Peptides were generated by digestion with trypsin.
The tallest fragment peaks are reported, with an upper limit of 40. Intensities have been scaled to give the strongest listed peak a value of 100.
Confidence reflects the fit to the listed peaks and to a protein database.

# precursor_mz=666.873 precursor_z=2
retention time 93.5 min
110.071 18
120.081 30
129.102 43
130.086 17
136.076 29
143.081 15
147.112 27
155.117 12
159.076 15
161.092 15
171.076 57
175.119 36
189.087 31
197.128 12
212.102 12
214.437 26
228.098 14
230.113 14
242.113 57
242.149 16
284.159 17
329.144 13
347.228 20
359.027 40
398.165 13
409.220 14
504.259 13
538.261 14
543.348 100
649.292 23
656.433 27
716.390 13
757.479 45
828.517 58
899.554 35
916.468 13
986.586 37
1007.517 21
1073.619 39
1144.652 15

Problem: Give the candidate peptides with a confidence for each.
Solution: STASSAATLPVSLK 99%

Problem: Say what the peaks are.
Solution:
mz,ion
543.348,y5+
828.517,y8+
171.076,b2-H2O+
242.113,b3-H2O+
757.479,y7+
129.102,y1-H2O+
1073.619,y11+
986.586,y10+
899.554,y9+
189.087,b2+
147.112,y1+
656.433,y6+
347.228,y3+
130.086,y1-NH3+
284.159,internal PVS
1144.652,y12+
143.081,internal AA
161.092,a2+
159.076,internal AS
230.113,internal SAA
329.144,b4-H2O+
212.102,internal SAA-H2O
197.128,internal PV

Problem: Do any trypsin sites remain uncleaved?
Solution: No.

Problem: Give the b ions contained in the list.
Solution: b2.

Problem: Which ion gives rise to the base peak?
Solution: m/z 543.348 is assigned as y5+, that is, the last 5 residues (PVSLK), charge 1+.